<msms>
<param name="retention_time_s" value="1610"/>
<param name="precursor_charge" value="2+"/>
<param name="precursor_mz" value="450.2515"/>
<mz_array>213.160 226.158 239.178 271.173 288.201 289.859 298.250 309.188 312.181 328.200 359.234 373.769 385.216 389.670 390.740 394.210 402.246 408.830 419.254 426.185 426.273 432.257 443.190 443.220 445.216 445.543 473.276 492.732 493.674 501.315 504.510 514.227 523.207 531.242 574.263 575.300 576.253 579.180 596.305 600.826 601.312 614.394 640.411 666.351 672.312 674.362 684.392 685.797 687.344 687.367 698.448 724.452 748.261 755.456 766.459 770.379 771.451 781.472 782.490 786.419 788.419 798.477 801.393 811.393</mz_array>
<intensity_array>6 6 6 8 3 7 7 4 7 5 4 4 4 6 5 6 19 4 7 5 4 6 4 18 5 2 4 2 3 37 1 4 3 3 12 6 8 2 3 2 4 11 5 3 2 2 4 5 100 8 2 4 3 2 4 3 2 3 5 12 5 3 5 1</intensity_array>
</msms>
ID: LVLMMHR (99%)
PTMs: none
Elemental formula: C39H70N12O8S2
Monoisotopic mass: 898.4881 Da
Precursor mass error: +0.4 ppm
Explained intensity: 37%
Cleavages seen: 5 of 6
Taxon: Caulobacter vibrioides
Stretches of unproven order: H6-R7
Peak labels: y2 312.181; y3 443.220; y4 574.263; y5 687.344; y6 786.419; b2 213.160; y3-NH3 426.185; a3 298.250

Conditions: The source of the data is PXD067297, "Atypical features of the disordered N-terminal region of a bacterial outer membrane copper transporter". Sample organism: Caulobacter vibrioides NA1000. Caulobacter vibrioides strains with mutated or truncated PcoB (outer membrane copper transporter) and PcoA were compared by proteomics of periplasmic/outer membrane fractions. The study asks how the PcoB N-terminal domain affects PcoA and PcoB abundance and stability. The sample: strain: NA1000; medium: PYE. Digestion: trypsin. Measurements were performed with timsTOF Pro as the instrument.